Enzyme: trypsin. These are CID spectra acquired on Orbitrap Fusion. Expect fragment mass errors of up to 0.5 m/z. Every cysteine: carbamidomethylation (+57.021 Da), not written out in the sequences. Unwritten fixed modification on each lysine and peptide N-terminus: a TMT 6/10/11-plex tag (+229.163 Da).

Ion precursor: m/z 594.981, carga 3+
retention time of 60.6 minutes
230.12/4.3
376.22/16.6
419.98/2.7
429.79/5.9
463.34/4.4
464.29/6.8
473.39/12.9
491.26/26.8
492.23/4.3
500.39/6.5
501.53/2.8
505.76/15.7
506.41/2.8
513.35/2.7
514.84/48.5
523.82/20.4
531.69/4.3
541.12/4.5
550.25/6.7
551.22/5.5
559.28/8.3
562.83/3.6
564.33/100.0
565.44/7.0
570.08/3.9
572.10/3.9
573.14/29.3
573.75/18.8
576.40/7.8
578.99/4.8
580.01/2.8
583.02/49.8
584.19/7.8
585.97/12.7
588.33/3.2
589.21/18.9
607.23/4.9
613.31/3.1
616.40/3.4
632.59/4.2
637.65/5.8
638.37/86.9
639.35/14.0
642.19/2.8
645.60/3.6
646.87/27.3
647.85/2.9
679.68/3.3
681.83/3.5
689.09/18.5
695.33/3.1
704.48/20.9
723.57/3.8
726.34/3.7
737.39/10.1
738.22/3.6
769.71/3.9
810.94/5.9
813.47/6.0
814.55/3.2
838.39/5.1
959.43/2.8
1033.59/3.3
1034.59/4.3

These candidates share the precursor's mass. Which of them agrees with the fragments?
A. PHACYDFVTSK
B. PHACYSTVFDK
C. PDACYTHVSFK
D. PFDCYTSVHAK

It's B: PHACYSTVFDK.

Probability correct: 99%
Labelled peaks: 376.22 y(1); 491.26 y(2); 638.37 y(3); 737.39 y(4); 838.39 y(5); 463.34 y(6)++; 464.29 b(2); 695.33 b(4); 429.79 b(5)++; 473.39 b(6)++; 523.82 b(7)++; 573.14 b(8)++; 646.87 b(9)++; 704.48 b(10)++; 514.84 b(7)-H2O++; 564.33 b(8)-H2O++; 589.21 precursor-H2O+++; 492.23 y(2) M+1; 639.35 y(3) M+1; 738.22 y(4) M+1